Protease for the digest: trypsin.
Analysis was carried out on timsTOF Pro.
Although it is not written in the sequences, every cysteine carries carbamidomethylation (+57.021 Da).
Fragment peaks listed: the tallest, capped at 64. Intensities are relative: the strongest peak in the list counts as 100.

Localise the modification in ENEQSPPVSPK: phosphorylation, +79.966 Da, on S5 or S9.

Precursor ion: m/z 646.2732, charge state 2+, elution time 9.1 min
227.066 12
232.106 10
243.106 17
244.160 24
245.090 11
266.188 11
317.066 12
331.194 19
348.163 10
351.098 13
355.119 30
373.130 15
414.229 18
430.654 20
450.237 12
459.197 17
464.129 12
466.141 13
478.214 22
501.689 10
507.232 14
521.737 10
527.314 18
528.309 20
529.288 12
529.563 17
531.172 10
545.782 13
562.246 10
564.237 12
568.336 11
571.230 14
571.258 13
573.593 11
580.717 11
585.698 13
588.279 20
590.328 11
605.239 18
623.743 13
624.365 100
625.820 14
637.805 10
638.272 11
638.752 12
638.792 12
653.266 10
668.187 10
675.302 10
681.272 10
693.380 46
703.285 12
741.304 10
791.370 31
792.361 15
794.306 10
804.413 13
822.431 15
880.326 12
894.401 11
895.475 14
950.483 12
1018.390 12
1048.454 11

The modified site is S5, giving ENEQS[Phospho]PPVSPK. Placement on S5 fits y3 at 331.194, y5 at 527.314 and y6 at 624.365; placement on S9 does not.

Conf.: near certain, 99%
Peak labels:
y2 244.16
y3 331.19
y5 527.31
y6 624.37
y7 791.37
y9 1048.45
b3 373.13
b5 668.19
y7-98 693.38
y9-98 950.48
b2-17 227.07
b3-18 355.12